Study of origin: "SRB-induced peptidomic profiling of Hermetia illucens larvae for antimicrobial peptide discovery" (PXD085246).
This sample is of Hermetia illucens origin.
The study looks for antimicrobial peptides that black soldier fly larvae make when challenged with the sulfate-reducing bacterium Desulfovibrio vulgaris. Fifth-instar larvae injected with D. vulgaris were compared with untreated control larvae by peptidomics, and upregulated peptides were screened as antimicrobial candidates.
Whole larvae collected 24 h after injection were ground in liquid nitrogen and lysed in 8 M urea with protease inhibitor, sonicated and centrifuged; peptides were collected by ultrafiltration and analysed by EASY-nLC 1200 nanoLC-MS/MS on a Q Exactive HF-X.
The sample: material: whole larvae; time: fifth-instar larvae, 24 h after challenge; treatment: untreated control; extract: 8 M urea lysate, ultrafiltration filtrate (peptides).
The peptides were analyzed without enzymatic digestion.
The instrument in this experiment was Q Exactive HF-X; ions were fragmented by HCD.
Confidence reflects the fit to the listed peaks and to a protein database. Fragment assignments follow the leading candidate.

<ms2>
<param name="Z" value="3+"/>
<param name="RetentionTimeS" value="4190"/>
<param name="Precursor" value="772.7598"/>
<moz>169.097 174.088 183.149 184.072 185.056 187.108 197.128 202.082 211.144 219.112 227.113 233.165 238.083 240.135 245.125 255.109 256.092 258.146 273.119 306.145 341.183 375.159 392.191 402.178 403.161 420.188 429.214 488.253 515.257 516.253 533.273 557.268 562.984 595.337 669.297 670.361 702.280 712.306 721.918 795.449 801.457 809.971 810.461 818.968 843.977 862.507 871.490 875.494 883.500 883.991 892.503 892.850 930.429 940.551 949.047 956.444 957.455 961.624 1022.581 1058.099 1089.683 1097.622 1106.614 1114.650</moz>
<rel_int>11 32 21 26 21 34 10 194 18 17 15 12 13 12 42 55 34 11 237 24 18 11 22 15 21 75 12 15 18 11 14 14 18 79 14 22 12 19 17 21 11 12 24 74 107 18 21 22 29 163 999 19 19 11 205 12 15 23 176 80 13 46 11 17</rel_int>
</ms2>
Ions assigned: 174.088: a2, 183.149: int LP-CO, 184.072: b2-H2O, 185.056: b2-NH3, 197.128: int PV, 202.082: b2, 211.144: int LP, 219.112: int AF, 245.125: a3, 255.109: b3-H2O, 256.092: b3-NH3, 273.119: b3, 306.145: int SAF, 392.191: a4, 402.178: b4-H2O, 403.161: b4-NH3, 420.188: b4, 429.214: int PPFS, 515.257: b5-H2O, 533.273: b5, 557.268: int PPFSQ, 670.361: int PPFSQI, 721.918: y12²⁺, 795.449: y13²⁺, 843.977: y14²⁺, 883.500: y15-H2O²⁺, 883.991: y15-NH3²⁺, 892.503: y15²⁺, 949.047: y16²⁺, 1022.581: y17²⁺, 1058.099: y18²⁺, 1097.622: y9-NH3, 1114.650: y9
Plausible peptides:
1. NSAFLPPFSQIPVARRQIQF (confidence 0.90)
Modifications: none; Mass error: +1.6 ppm; Intensity explained: 82%; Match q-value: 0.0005; From protein: Uncharacterized protein (HERILL_LOCUS122, A0A7R8YLT3); Location: 22-41; Taxon: Hermetia illucens; Residues whose order the peaks leave open: N1-S2, S9-I11, P12-F20